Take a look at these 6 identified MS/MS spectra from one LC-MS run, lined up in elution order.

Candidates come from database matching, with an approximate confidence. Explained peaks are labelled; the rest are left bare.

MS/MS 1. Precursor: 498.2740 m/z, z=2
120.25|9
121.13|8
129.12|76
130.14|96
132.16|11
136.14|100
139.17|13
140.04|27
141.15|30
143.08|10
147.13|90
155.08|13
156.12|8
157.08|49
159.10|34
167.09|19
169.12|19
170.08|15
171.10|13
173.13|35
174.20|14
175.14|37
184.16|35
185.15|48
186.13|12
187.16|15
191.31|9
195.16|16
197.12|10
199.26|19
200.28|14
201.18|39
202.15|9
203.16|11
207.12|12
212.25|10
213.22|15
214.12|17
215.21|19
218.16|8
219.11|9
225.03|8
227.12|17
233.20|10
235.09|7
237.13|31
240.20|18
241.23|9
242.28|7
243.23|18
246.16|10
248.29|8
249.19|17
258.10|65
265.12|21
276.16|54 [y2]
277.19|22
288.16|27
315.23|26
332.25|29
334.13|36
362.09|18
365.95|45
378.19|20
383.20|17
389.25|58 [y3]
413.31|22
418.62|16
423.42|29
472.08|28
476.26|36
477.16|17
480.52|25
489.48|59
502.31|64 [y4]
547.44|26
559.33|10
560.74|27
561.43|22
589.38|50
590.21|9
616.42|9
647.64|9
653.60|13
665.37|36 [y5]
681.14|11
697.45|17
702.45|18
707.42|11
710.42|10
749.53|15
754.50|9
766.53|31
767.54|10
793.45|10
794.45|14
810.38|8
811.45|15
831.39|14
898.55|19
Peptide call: QTTYLLEK
Match probability: 90%
Mods: none
Theoretical neutral mass: 994.5335 Da
Share of listed intensity explained: 9%
Cleavages seen: 4 of 7

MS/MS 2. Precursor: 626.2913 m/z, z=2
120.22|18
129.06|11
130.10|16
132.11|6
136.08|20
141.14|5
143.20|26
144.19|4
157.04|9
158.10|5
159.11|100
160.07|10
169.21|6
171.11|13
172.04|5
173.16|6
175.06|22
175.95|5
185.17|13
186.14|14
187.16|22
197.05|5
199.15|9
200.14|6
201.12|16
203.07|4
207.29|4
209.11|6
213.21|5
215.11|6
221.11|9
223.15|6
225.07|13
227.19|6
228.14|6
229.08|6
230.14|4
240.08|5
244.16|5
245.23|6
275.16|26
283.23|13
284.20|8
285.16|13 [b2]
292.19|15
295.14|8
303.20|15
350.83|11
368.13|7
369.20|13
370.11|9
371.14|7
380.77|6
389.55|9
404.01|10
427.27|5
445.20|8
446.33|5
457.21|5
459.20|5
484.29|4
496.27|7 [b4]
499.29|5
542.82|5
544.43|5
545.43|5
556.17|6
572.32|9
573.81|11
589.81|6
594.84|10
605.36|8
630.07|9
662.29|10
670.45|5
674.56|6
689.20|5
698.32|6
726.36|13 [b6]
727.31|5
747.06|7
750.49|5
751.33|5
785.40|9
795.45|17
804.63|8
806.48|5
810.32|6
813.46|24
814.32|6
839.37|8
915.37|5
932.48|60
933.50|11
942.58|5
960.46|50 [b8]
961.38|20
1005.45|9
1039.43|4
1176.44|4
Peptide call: RQPNTESFWS
Match probability: 90%
Mods: none
Theoretical neutral mass: 1250.5680 Da
Share of listed intensity explained: 8%
Cleavages seen: 4 of 9

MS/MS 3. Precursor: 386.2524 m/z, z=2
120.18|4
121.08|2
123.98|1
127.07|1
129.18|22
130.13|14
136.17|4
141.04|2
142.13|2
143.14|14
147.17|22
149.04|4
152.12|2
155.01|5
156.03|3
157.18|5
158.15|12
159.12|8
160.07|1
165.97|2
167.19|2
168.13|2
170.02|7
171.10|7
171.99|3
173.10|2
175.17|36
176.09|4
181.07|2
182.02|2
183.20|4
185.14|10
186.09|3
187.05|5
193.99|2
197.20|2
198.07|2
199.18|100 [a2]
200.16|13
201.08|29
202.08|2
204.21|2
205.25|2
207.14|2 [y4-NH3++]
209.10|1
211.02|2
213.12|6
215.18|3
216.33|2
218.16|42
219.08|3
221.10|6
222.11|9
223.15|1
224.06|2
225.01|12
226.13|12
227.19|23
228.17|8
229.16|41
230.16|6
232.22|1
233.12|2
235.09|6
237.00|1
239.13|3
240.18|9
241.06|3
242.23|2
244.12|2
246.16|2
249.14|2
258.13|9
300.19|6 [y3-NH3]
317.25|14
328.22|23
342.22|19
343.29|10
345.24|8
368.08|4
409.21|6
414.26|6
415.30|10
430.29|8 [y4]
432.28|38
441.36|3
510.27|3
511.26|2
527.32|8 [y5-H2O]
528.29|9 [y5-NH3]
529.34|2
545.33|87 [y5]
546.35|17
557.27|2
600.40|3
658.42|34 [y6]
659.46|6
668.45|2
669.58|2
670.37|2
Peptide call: LLDLVAK
Match probability: 99%
Mods: none
Theoretical neutral mass: 770.4902 Da
Share of listed intensity explained: 27%
Cleavages seen: 3 of 6

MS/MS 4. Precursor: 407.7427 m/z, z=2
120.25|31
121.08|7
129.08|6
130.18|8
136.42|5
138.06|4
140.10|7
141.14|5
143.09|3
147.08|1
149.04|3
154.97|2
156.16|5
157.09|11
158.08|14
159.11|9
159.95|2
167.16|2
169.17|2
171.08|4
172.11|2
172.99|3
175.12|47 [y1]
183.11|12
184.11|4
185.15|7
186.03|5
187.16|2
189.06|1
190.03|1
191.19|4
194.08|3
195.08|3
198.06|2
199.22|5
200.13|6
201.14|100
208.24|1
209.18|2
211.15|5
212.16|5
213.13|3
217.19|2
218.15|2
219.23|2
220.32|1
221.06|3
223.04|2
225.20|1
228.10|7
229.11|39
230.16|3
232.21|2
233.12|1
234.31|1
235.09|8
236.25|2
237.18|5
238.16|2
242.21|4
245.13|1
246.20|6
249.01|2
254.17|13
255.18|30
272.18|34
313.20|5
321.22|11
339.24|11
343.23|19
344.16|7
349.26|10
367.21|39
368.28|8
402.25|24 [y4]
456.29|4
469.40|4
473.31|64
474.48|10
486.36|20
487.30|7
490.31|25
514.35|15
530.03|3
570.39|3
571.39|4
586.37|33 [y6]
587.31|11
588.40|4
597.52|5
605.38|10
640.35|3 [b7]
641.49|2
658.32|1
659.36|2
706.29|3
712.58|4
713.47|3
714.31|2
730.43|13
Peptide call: DLLAGVAR
Match probability: 90%
Mods: none
Theoretical neutral mass: 813.4709 Da
Share of listed intensity explained: 12%
Cleavages seen: 3 of 7

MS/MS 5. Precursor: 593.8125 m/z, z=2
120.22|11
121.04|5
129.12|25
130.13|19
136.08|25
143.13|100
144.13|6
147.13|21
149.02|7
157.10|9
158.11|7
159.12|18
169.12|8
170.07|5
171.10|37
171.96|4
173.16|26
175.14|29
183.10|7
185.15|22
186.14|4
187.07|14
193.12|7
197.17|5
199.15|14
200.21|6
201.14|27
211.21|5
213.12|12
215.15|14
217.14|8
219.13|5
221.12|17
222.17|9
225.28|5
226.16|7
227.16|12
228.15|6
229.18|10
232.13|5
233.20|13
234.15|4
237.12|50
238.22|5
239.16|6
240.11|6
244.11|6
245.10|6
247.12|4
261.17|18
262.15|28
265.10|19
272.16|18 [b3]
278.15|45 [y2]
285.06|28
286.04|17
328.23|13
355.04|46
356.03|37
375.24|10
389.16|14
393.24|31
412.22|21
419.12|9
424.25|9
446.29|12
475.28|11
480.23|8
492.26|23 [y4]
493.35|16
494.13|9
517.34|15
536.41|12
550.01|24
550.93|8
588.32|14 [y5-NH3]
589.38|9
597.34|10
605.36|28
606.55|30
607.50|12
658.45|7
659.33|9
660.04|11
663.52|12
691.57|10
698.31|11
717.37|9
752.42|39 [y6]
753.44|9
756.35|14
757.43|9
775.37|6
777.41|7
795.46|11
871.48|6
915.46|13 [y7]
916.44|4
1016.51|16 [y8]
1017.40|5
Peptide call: GITYFLVDMK
Match probability: 90%
Mods: none
Theoretical neutral mass: 1185.6104 Da
Share of listed intensity explained: 11%
Cleavages seen: 5 of 9

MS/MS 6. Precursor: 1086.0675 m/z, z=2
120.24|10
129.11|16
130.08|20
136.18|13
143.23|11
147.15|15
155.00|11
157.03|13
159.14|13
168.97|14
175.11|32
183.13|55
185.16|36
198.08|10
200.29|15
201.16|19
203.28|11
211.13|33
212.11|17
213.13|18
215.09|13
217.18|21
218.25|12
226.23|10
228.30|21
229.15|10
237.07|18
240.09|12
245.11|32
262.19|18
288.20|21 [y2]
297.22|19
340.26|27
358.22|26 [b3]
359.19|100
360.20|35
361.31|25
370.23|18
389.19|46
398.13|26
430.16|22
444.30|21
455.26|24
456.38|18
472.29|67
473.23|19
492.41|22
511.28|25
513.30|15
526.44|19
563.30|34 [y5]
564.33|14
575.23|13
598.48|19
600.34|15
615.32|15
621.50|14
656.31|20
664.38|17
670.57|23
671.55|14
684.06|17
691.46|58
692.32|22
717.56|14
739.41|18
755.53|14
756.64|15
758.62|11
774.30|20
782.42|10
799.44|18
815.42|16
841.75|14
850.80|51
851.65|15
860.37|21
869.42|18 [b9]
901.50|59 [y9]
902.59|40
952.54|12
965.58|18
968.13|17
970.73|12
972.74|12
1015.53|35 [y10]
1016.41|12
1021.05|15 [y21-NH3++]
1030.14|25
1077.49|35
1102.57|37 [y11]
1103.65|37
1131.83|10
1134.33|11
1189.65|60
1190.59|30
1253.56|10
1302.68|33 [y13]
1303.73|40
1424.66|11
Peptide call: IPFNPSGGVLSSNPIGASGMIR
Match probability: 90%
Mods: none
Theoretical neutral mass: 2170.1205 Da
Share of listed intensity explained: 12%
Cleavages seen: 7 of 21

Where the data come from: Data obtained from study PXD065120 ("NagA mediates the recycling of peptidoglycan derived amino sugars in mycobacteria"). Source species: Mycolicibacterium smegmatis. Experimental condition: material: whole cells; medium: Middlebrook 7H9; time: mid-exponential phase (OD600 0.8); genotype: wild type. The protease used was trypsin. Data acquired on Orbitrap Fusion.